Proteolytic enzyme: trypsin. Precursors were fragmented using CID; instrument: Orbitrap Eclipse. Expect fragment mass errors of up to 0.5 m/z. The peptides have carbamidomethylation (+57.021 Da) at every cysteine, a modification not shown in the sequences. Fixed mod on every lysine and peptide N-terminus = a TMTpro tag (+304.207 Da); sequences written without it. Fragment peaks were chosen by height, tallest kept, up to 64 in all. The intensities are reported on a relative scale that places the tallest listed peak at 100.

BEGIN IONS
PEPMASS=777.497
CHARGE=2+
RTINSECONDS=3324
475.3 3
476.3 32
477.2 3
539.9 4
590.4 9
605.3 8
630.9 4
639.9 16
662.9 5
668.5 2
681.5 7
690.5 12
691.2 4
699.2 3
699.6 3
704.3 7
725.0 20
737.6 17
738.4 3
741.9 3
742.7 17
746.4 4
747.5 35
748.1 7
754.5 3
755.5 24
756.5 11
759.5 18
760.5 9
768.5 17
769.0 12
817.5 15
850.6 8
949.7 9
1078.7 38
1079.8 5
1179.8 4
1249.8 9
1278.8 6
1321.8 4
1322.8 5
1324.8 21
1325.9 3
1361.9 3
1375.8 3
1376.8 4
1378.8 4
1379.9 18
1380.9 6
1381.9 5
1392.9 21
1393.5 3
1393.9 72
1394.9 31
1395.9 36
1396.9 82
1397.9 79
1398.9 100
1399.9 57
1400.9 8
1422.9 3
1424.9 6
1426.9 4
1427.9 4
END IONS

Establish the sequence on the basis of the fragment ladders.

The precursor is at m/z 777.497, its charge is 2+, and its neutral mass is 1552.979 Da.

From a start of water plus a proton (19.018), the y ions read from the C-terminal end:
y ion 476.3: +457.3 = a gap, not read here
y ion 605.3: +129.0 = E
y ion 704.3: +99.0 = V
y ion 817.5: +113.2 = L/I
Delta mass, final y ion to intact peptide (MH+): 736.5 = K(+304.21) with the terminal +304.21

We read the b series from the N-terminus, starting from a proton (1.007):
b1 737.6: +736.6 = K(+304.21) with the terminal +304.21
b2 850.6: +113.0 = L/I
b3 949.7: +99.1 = V
b4 1078.7: +129.0 = E
b5 1179.8: +101.1 = T
b6 1278.8: +99.0 = V
b7 1379.9: +101.1 = T
From: last b ion; to: whole peptide (MH+ - H2O); difference: 156.1 = R

So the match is KIVETVTR, and its mass works out to 1552.980 Da. Note that the steps do not separate L from I.

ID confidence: high
Peak identities:
b4: 1078.7
y4: 476.3
b7: 1379.9
b1: 737.6
precursor-H2O^2+: 768.5
b6^2+: 639.9
y7: 817.5
b7^2+: 690.5
b5^2+: 590.4
b3: 949.7
y5: 605.3
b2: 850.6
y6: 704.3
b7 M+1: 1380.9
b6: 1278.8
b4 M+1: 1079.8
b5: 1179.8
b7-H2O: 1361.9
b1 M+1: 738.4
y4 M+1: 477.2